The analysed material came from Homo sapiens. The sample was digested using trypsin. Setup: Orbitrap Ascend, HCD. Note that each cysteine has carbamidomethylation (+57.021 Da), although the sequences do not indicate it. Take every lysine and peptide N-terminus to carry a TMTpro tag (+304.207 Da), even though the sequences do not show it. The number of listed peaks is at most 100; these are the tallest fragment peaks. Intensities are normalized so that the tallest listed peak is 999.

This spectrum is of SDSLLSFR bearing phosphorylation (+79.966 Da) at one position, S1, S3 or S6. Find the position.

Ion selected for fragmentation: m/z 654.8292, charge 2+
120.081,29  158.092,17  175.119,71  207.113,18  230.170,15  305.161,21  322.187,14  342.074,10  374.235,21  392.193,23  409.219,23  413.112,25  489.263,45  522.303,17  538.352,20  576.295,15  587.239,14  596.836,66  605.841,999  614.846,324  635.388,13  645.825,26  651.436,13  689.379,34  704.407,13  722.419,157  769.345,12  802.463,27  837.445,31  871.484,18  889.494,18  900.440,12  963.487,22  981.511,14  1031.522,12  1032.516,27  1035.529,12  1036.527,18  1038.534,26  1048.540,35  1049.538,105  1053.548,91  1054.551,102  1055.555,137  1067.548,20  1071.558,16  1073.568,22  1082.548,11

The evidence from b2 at 587.239, y6 at 722.419 and y7 at 837.445 fits S1 and not S3. y3 at 409.219, y6 at 722.419 and y7 at 837.445 can be explained by S1 but not by S6. S(ph)DSLLSFR, modified at S1.

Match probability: 99%
Fragment annotation: 120.081 (Imm-F); 158.092 (y1-NH3); 175.119 (y1); 305.161 (y2-NH3); 322.187 (y2); 392.193 (y3-NH3); 409.219 (y3); 489.263 (b2-H3PO4); 522.303 (y4); 576.295 (b3-H3PO4); 587.239 (b2); 605.841 (parent-H3PO4++); 635.388 (y5); 645.825 (parent-H2O++); 689.379 (b4-H3PO4); 704.407 (y6-H2O); 722.419 (y6); 769.345 (b4-H2O); 802.463 (b5-H3PO4); 837.445 (y7); 889.494 (b6-H3PO4); 900.440 (b5)